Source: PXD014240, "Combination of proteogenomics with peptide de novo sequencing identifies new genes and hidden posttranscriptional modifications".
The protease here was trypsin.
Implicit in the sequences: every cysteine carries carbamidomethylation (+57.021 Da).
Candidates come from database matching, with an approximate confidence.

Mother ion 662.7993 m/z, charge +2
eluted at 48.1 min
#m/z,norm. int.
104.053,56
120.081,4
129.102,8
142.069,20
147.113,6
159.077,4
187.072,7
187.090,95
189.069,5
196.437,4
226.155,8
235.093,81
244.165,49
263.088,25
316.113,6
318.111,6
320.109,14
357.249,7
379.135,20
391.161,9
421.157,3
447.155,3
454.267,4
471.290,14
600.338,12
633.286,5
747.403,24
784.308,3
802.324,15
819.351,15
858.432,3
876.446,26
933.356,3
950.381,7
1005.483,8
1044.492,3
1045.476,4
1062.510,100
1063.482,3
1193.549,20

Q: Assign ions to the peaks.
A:
| m/z | ion |
|---|---|
| 104.053 | imm(M) |
| 120.081 | imm(F) |
| 129.102 | y1-H2O |
| 147.113 | y1 |
| 159.077 | int. GE-CO |
| 187.072 | int. GE |
| 189.069 | int. MG |
| 226.155 | y2-H2O |
| 235.093 | a2 |
| 244.165 | y2 |
| 263.088 | b2 |
| 316.113 | int. GEE |
| 318.111 | int. MGE |
| 320.109 | b3 |
| 357.249 | y3 |
| 391.161 | int. FEN |
| 447.155 | int. MGEE |
| 454.267 | y4-NH3 |
| 471.290 | y4 |
| 600.338 | y5 |
| 747.403 | y6 |
| 858.432 | y7-H2O |
| 876.446 | y7 |
| 1005.483 | y8 |
| 1044.492 | y9-H2O |
| 1045.476 | y9-NH3 |
| 1062.510 | y9 |
| 1193.549 | y10 |

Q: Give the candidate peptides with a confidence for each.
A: MMGEEFENLPK - near certain, 99%

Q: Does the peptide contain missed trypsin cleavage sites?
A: No missed sites.